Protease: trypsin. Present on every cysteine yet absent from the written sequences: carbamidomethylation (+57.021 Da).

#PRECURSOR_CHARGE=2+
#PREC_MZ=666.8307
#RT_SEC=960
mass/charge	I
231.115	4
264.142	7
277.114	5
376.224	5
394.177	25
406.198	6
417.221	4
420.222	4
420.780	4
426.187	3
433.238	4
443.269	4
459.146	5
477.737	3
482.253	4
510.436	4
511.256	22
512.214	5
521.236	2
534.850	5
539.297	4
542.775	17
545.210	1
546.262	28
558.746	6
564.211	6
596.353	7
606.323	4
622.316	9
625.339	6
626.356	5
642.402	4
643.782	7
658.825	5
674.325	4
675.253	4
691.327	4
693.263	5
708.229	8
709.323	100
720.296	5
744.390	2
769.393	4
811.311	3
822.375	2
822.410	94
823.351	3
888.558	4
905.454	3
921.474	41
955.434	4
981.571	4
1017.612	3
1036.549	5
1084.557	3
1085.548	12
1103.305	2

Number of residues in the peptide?
It has 10 residues.

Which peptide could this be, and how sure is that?
1. FTYVLYENQR (99%)

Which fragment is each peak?
231.12 is b2-H2O+, 376.22 is internal-YVL, 394.18 is b3-H2O+, 406.20 is internal-LYE, 417.22 is y3+, 511.26 is b4+, 542.78 is y8++, 546.26 is y4+, 606.32 is b5-H2O+, 709.32 is y5+, 769.39 is b6-H2O+, 822.41 is y6+, 921.47 is y7+

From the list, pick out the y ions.
y3, y4, y5, y6, y7 and y8.

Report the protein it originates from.
Peroxisomal membrane protein PEX30 (PEX30, Q06169), residues 287 to 296.